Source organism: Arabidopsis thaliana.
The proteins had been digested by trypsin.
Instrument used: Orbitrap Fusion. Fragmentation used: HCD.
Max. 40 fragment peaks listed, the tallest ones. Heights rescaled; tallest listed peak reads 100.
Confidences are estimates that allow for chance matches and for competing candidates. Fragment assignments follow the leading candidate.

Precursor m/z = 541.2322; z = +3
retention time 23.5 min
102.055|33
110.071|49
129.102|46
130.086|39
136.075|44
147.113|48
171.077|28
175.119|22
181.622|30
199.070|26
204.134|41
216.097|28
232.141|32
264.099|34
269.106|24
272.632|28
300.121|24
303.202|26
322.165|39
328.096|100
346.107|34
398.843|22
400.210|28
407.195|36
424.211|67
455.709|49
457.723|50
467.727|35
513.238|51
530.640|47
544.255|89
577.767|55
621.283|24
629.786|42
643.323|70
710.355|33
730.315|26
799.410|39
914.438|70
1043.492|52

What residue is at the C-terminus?
K = lysine.

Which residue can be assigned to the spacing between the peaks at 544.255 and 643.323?
The gap comes to 99.068. The residue that fits is valine (V), residue mass 99.068.

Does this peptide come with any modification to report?
Affirmative: oxidation on M3 and deamidation on N7.

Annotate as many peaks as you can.
ion	m/z
y1 +K	147.11
y3 +ME	407.20
y4 +H	544.26
y4++	272.63
y5 +V	643.32
y5++	322.17
y7 +GV	799.41
y7++	400.21
y8 +N[Deamidated]	914.44
y8++	457.72
y11++ +SQE	629.79
y1-H2O	129.10
y1-NH3	130.09
y9-H2O++	513.24
b2-H2O	199.07
b3-CH4SO	300.12
b3-H2O	346.11
a1	102.06
int SQ	216.10
int HM	269.11
immonium H	110.07

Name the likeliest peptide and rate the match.
ESM[Oxidation]SQEN[Deamidated]GVVHMEK (prob. 99%)

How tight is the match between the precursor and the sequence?
Using the theoretical m/z of 541.2326, one obtains an error of -0.7 ppm.

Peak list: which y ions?
y1, y3, y4, y5, y7, y8 and y11.

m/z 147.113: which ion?
Assignment for m/z 147.113: y1, i.e. the last residue (K), charge 1+.